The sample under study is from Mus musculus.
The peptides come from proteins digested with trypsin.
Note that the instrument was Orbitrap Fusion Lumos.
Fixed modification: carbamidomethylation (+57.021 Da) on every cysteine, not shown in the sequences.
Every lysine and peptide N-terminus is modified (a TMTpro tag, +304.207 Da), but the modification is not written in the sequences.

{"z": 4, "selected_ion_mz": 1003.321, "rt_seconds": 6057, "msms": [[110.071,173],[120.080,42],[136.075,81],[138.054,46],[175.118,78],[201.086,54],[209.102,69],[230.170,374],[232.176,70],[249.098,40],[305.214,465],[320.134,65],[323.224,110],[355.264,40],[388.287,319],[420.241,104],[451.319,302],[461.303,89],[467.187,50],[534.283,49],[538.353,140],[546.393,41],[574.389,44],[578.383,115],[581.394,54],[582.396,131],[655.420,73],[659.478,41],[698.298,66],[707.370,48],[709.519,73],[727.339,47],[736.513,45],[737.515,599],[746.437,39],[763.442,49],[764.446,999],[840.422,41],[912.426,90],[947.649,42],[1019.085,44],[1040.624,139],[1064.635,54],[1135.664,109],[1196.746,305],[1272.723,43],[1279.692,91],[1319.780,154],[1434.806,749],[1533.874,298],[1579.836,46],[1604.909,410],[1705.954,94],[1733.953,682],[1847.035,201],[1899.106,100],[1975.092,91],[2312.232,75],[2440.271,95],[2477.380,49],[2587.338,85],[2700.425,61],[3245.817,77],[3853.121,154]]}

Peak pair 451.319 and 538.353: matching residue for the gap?
A residue mass of 87.032, that of serine (S), matches the observed gap of 87.034.

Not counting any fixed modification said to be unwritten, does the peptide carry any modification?
Negative.

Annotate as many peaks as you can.
451.319: y1 +K | 538.353: y2 +S | 764.446: y4 +PE | 1196.746: y5 +K | 655.420: y6^2+ +I | 1899.106: y11 | 2477.380: y16 | 737.515: b1 +K | 947.649: b3 +PL | 1319.780: b6 +QED | 1434.806: b7 +D | 1533.874: b8 +V | 1604.909: b9 +A | 1733.953: b10 +E | 1847.035: b11 +I | 1975.092: b12 +Q | 2312.232: b15 +HAE | 746.437: y4-H2O | 1579.836: y22-H2O^2+ | 709.519: a1 | 1705.954: a10 | 201.086: int AE | 209.102: int HA | 467.187: int HAEE | 546.393: int IK | 659.478: int LIK | 698.298: int PLQEDD | 110.071: immonium H | 120.080: immonium F | 305.214: whole tag

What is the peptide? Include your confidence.
KPLQEDDVAEIQHAEEFLIKPESK, high